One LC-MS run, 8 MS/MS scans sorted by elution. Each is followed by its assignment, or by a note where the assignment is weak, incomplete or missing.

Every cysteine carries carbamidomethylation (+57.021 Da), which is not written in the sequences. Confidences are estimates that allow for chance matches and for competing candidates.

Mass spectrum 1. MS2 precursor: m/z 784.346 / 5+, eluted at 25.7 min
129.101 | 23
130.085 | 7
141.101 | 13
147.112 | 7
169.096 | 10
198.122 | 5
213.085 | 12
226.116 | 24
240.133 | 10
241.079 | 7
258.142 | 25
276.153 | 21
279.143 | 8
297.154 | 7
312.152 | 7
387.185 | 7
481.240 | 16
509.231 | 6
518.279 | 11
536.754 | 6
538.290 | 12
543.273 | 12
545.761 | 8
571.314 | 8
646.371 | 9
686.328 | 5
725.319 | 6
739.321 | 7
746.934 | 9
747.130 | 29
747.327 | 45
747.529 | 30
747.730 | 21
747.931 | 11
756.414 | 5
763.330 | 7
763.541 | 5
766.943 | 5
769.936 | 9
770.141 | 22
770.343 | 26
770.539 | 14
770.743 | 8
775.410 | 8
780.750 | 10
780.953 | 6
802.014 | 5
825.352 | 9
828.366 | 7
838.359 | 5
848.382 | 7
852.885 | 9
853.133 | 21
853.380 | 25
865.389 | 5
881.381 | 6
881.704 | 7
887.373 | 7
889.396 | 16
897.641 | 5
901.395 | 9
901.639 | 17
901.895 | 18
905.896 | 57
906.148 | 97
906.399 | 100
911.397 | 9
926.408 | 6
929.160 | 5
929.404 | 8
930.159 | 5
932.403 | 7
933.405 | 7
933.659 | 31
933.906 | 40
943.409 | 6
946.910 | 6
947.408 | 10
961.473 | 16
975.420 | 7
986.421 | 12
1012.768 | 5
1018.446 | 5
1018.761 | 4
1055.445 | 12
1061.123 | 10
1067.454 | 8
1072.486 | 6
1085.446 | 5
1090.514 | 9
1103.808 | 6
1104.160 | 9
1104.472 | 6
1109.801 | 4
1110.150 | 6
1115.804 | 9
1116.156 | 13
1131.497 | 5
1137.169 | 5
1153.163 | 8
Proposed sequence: APQPDVKEEEEEKEEEKDKGDEEEEGEEKLEEK via the M+1 peak - 0.90
Modified residues: none; Molecular formula: C161H254N40O73; Explained intensity: 24%
What each peak is: y(2)-H2O (258.142); y(1)-H2O (129.101); y(2) (276.153); y(8) 2+ (481.240); y(8) (961.473); y(15) 2+ (889.396); a(2) (141.101); y(4) (518.279); b(2) (169.096); y(26) 3+ (1061.123); precursor-NH3 5+ (780.750); y(16) 2+ isotope (947.408); y(14) 2+ (825.352); y(5) (646.371); y(9) (1090.514); b(3)-H2O (279.143); y(9) 2+ (545.761); y(6) (775.410); y(1)-NH3 (130.085); b(3) (297.154); y(1) (147.112); y(3)-H2O (387.185); y(12) 2+ (739.321); int(PDV) (312.152); y(9)-H2O 2+ (536.754); y(16) 2+ (946.910); b(5) (509.231); precursor-NH3 5+ isotope (780.953); y(27) 3+ (1103.808); y(19)-NH3 2+ (1131.497)

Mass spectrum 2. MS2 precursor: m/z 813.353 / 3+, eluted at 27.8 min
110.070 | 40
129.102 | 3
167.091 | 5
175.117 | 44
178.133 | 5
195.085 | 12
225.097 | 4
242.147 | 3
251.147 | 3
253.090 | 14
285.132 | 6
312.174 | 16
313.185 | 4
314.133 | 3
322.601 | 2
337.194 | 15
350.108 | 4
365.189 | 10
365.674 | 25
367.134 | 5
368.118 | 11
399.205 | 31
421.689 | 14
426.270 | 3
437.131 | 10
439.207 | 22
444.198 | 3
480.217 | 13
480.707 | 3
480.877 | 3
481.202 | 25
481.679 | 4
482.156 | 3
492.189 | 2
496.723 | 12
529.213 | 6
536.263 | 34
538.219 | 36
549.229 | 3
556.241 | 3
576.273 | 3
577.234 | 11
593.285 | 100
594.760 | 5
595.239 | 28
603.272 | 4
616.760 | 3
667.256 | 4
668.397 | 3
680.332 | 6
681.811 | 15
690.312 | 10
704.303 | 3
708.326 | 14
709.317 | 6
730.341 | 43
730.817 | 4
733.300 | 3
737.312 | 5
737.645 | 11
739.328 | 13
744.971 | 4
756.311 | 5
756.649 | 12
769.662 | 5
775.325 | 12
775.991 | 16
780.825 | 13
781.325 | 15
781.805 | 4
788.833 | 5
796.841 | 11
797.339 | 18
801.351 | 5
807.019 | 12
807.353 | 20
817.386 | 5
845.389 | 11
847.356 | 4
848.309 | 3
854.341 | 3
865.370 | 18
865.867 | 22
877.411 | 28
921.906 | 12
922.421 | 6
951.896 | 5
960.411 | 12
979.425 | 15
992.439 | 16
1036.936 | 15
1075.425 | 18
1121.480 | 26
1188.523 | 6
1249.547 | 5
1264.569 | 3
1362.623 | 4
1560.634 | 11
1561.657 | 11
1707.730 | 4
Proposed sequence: LGGHDDLHDDLQEDFHGHSHR via the M+1 peak - 0.90
Modified residues: none; Molecular formula: C102H145N35O36; Explained intensity: 84%
What each peak is: y(5) (593.285); y(1) (175.117); y(6) (730.341); imm(H) (110.070); b(10) 2+ (538.219); y(4) (536.263); y(3) (399.205); b(6) (595.239); y(7) (877.411); y(9) (1121.480); int(HDDL) (481.202); y(6) 2+ (365.674); y(7) 2+ (439.207); y(14) 2+ isotope (865.867); precursor-NH3 3+ (807.353); b(10) (1075.425); y(13) 2+ isotope (797.339); y(14) 2+ (865.370); y(8) (992.439); y(2) (312.174); a(4) (337.194); y(17) 2+ (1036.936); y(16) 2+ (979.425); b(14) 2+ isotope (781.325); y(11) 2+ (681.811); b(7) (708.326); int(HD) (253.090); y(12) 2+ (739.328); b(14) 2+ (780.825); b(5) (480.217); y(15) 2+ (921.906); b(9) (960.411); y(20) 3+ (775.325); precursor-H2O 3+ (807.019); int(GH) (195.085); y(8) 2+ (496.723); b(6)-H2O (577.234); y(18) 3+ isotope (737.645); int(HDD) (368.118); b(14) (1560.634); y(13) 2+ (796.841); b(8) (845.389); b(4) (365.189); b(7)-H2O (690.312); int(FH) (285.132); b(11) (1188.523); b(10)-H2O 2+ (529.213); a(7) (680.332); int(GGHD) (367.134); int(GH-CO) (167.091); a(8) (817.386); y(10) (1249.547); b(11) 2+ (594.760); y(18) 3+ (737.312); y(11) (1362.623); y(12)-NH3 2+ (730.817); b(15) (1707.730); int(HS) (225.097); y(10)-NH3 2+ (616.760); int(LH) (251.147); b(9) 2+ (480.707); int(LQ) (242.147)

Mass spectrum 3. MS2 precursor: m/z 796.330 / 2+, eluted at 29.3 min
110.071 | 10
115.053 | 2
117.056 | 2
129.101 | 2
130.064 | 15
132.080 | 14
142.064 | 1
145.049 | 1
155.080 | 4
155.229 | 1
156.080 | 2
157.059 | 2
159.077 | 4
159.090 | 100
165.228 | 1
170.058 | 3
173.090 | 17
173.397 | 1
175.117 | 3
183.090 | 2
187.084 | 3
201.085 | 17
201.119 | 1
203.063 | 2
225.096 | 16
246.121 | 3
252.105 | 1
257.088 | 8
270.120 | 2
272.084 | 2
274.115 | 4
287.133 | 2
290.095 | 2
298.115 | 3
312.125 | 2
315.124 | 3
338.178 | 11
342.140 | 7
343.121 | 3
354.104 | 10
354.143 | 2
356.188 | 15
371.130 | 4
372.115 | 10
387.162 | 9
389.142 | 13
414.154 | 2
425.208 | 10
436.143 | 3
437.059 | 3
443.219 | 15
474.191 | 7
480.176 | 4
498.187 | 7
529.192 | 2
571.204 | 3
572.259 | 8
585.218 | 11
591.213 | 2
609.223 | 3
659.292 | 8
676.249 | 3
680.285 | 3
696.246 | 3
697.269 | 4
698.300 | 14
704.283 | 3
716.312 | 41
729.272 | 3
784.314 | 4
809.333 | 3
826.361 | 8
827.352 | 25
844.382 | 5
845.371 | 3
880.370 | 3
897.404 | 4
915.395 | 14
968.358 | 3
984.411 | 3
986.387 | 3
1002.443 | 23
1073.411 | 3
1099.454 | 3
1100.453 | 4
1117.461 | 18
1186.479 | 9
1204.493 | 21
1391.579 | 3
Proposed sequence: AEWSDSAQGSESHSL via the M+1 peak - 0.90
Modified residues: none; Molecular formula: C65H95N19O28; Explained intensity: 64%
What each peak is: imm(W) (159.090); y(7) (716.312); y(10) (1002.443); y(12) (1204.493); y(11) (1117.461); a(2) (173.090); b(2) (201.085); int(SH) (225.096); y(3) (356.188); y(4) (443.219); y(7)-H2O (698.300); int(WSD) (389.142); y(3)-H2O (338.178); y(4)-H2O (425.208); imm(H) (110.071); b(3) (387.162); y(12)-H2O (1186.479); y(8)-H2O (826.361); y(5) (572.259); y(6) (659.292); b(4) (474.191); y(11)-H2O isotope (1100.453); int(WSD-H2O) (371.130); int(WS) (274.115); b(6) (676.249); int(WS-CO) (246.121); y(11)-H2O (1099.454); b(5)-H2O (571.204); b(7)-H2O (729.272); int(SDS-H2O) (272.084); int(SD) (203.063); int(SDS) (290.095); int(SHS) (312.125); int(SAQ) (287.133); y(2)-H2O (201.119)

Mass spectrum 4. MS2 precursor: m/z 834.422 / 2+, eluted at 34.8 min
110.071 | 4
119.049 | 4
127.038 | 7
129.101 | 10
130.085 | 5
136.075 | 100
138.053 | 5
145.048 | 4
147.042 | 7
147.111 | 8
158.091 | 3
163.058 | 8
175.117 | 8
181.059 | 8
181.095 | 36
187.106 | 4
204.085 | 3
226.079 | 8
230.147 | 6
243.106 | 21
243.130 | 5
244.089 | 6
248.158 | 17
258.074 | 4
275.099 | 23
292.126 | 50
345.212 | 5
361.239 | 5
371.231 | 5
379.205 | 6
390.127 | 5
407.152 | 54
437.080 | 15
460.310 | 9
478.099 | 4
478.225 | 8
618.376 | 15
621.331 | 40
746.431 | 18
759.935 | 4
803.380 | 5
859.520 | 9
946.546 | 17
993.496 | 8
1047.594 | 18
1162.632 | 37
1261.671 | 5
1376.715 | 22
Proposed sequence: YQDVDTSLQSAVITK - 0.99
Modified residues: none; Molecular formula: C72H118N18O27; Explained intensity: 64%
What each peak is: imm(Y) (136.075); b(3) (407.152); b(2) (292.126); y(11) (1162.632); b(2)-NH3 (275.099); y(13) (1376.715); y(10) (1047.594); y(7) (746.431); y(9) (946.546); y(2) (248.158); y(6) (618.376); y(1)-H2O (129.101); y(4) (460.310); y(8) (859.520); y(1) (147.111); y(2)-H2O (230.147); int(QD) (244.089); y(3) (361.239); b(3)-NH3 (390.127); y(1)-NH3 (130.085)

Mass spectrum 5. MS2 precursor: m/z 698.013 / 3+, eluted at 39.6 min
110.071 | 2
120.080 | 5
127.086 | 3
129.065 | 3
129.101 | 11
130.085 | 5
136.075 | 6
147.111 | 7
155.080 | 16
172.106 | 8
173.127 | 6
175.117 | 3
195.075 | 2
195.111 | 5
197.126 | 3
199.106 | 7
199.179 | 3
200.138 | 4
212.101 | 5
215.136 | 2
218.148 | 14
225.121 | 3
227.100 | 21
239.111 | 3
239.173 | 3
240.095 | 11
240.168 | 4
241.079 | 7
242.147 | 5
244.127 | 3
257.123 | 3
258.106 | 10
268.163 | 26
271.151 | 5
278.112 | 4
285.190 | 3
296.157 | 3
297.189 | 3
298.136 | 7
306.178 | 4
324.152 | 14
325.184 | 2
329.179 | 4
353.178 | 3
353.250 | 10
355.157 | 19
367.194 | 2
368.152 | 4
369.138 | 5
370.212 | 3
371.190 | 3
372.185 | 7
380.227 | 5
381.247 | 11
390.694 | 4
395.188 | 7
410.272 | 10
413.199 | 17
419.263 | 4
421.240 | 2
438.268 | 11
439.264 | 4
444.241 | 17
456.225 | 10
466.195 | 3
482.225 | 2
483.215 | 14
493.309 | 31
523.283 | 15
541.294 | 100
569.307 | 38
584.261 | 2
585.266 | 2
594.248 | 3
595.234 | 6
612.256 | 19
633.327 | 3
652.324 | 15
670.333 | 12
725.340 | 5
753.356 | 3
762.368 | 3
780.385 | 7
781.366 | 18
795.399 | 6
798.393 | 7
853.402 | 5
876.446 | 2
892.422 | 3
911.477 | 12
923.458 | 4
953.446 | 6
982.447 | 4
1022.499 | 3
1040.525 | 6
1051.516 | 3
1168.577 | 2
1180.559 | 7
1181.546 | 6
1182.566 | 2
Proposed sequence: PGLLGMPEQQELQEPPEAK via the M+1 peak - 0.90
Modified residues: none; Molecular formula: C91H147N23O31S; Explained intensity: 71%
What each peak is: y(5) (541.294); b(6) (569.307); b(3) (268.163); int(PE) (227.100); int(PEQ) (355.157); int(PEQQE) (612.256); y(7)-NH3 (781.366); y(4) (444.241); b(2) (155.080); y(5)-H2O (523.283); y(6)-H2O (652.324); y(2) (218.148); int(EPP) (324.152); int(PEQQ) (483.215); y(8) (911.477); y(6) (670.333); int(EQ-H2O) (240.095); y(1)-H2O (129.101); b(5) (438.268); b(4) (381.247); a(5) (410.272); a(4) (353.250); int(EQ) (258.106); int(PPEA) (395.188); b(11) (1180.559); y(1) (147.111); y(7) (798.393); int(PE-CO) (199.106); int(PEA) (298.136); y(7)-H2O (780.385); b(8) (795.399); y(9) (1040.525); int(PP) (195.111); y(5) 2+ (271.151); int(PEQQEL) (725.340); y(1)-NH3 (130.085); int(LQ) (242.147); y(2)-H2O (200.138); b(9) (923.458); a(3) (240.168); y(3)-H2O (329.179); y(7)-H2O 2+ (390.694); int(QQ) (257.123); int(QEL-H2O) (353.178); int(QEL) (371.190); b(10) (1051.516); a(2) (127.086); y(9)-H2O (1022.499); y(13)-NH3 2+ (753.356); y(10) (1168.577)

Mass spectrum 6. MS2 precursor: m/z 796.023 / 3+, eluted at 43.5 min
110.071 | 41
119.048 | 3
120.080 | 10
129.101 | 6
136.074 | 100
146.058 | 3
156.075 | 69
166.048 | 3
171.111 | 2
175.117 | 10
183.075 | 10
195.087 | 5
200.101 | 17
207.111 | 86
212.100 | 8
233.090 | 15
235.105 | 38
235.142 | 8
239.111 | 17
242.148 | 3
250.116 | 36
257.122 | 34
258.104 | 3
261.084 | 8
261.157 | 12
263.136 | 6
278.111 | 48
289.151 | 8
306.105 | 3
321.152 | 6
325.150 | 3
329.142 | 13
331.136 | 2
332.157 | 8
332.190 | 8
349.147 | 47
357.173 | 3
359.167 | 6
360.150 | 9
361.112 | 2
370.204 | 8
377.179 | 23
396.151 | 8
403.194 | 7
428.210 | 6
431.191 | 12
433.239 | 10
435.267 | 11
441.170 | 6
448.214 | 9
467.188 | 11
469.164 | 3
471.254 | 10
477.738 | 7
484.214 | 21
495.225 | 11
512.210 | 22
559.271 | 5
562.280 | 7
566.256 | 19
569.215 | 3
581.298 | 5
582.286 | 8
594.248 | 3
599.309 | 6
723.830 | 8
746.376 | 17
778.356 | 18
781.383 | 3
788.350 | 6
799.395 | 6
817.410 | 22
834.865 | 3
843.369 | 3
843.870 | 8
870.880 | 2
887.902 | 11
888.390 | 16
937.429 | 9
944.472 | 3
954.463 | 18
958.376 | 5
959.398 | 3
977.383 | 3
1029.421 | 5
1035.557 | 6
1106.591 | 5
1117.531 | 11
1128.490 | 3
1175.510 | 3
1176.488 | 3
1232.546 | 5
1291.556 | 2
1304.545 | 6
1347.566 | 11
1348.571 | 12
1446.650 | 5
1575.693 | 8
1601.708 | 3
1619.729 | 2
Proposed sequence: AYNYVAQEVDDYHAFQTLTH via the M+1 peak - 0.75 or AYNYVAQ(deam)EVDDYHAFQTLTH - 0.10
What each peak is, taking the likeliest candidate: imm(Y) (136.074); a(2) (207.111); y(1) (156.075); int(YN) (278.111); b(3) (349.147); imm(H) (110.071); b(2) (235.105); int(YN-CO) (250.116); y(2) (257.122); int(NYV) (377.179); y(7) (817.410); b(4) (512.210); a(4) (484.214); y(8) (954.463); y(2)-H2O (239.111); int(AQ) (200.101); y(6) (746.376); int(AQE) (329.142); y(9) (1117.531); y(15) 2+ (887.902); y(4) (471.254); imm(F) (120.080); y(16) 2+ (937.429); int(NYVA) (448.214); y(14)-NH3 2+ (843.870); y(12) 2+ (723.830); int(YV-CO) (235.142); y(5)-NH3 (582.286); y(3) (370.204); y(13) (1575.693); y(8) 2+ (477.738); int(YNY) (441.170); a(3) (321.152); y(5) (599.309); int(VAQE) (428.210); int(YV) (263.136); y(13) 2+ (788.350); y(7)-H2O (799.395); y(5)-H2O (581.298); y(9) 2+ (559.271); y(12) (1446.650); int(QEV) (357.173); y(14)-H2O 2+ (843.369); b(5)-NH3 (594.248); int(QE) (258.104); b(3)-H2O (331.136); int(VA) (171.111)

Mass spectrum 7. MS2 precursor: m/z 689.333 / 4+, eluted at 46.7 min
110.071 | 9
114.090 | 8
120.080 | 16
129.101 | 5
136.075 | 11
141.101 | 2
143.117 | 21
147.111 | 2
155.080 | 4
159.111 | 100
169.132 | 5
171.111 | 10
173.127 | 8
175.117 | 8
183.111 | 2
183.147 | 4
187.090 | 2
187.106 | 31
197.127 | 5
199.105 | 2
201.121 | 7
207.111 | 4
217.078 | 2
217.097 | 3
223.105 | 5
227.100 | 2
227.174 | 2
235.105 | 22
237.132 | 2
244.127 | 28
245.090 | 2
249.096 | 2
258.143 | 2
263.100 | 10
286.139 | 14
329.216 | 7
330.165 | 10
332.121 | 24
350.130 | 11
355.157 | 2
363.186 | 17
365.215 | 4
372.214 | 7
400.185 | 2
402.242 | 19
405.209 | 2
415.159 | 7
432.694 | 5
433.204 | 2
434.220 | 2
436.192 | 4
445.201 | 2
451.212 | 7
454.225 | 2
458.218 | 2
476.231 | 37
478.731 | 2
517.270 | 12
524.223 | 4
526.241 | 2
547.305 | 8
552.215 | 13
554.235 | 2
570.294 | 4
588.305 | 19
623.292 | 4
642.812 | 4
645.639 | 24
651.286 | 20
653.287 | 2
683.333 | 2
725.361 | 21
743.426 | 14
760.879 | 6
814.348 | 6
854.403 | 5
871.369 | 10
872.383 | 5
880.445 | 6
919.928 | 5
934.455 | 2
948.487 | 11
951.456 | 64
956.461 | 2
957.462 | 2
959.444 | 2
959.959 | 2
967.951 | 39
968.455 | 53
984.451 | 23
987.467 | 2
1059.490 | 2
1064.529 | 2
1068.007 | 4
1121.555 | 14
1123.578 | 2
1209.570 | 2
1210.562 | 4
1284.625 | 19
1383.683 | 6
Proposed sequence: SVGLDFSLPGMEHVYGIPEHADNLR via the M+1 peak - 0.90
Modified residues: none; Molecular formula: C122H185N33O38S; Explained intensity: 77%
What each peak is: a(2) (159.111); y(8) (951.456); y(17) 2+ isotope (968.455); y(17) 2+ (967.951); y(8) 2+ (476.231); b(2) (187.106); b(3) (244.127); y(17) 3+ (645.639); int(DFS-H2O) (332.121); int(FS) (235.105); y(6) (725.361); int(GL-CO) (143.117); int(PGMEHV) (651.286); y(3) (402.242); y(11) (1284.625); y(5) (588.305); y(6) 2+ (363.186); imm(F) (120.080); y(10) (1121.555); y(5)-NH3 2+ (286.139); int(PGMEH) (552.215); y(4) (517.270); int(DFS) (350.130); imm(Y) (136.075); int(GL) (171.111); int(DF) (263.100); imm(H) (110.071); y(1) (175.117); int(SL-CO) (173.127); int(PGME) (415.159); int(SL) (201.121); y(12) (1383.683); y(13) 2+ (760.879); y(7) (854.403); y(11) 2+ (642.812); y(5)-H2O (570.294); int(FS-CO) (207.111); int(PG) (155.080); y(19) 2+ (1068.007); int(FS-H2O) (217.097); int(PE-CO) (199.105); int(SL-H2O) (183.111); y(17)-NH3 2+ (959.444); int(HV) (237.132); int(PE) (227.100); b(5)-H2O (454.225); int(GLDF) (433.204); y(18) 3+ (683.333); y(9) (1064.529); y(19)-NH3 2+ (1059.490)

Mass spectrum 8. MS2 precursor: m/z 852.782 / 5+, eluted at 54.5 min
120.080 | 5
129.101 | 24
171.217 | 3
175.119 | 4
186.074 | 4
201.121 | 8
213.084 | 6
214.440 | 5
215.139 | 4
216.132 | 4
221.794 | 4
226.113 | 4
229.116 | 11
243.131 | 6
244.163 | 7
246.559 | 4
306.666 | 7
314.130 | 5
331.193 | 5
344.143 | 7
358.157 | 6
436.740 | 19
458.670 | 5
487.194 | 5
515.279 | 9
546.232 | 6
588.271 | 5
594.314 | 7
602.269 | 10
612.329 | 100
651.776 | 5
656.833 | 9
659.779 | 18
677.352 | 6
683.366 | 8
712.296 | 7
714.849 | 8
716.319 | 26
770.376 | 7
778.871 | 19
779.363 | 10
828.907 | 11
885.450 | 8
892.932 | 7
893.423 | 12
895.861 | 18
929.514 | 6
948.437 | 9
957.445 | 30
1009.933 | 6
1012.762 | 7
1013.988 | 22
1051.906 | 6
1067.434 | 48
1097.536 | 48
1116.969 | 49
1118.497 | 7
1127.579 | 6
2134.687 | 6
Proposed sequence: EAHDGHDDDVIDIEDDLDDVIEEVEDSKPDTTAPPSSPK - 0.90
Modified residues: none; Molecular formula: C177H271N45O77; Explained intensity: 52%
What each peak is: y(6) (612.329); y(11) (1097.536); y(18) 2+ (957.445); y(1)-H2O (129.101); y(19) 2+ (1013.988); y(15) 2+ (778.871); int(ID) (229.116); y(13) 2+ (656.833); y(5) (515.279); y(18)-H2O 2+ (948.437); int(ID-CO) (201.121); y(9) (885.450); y(7) (683.366); int(DDL) (344.143); y(17) 2+ (892.932); y(6) 2+ (306.666); y(6)-H2O (594.314); y(2) (244.163); int(IE) (243.131); int(DIE) (358.157); int(PD) (213.084); y(3) (331.193); int(PDT) (314.130); int(SK) (216.132); int(IE-CO) (215.139)

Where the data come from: Sample source (organism): Homo sapiens. Fragmentation was carried out by HCD.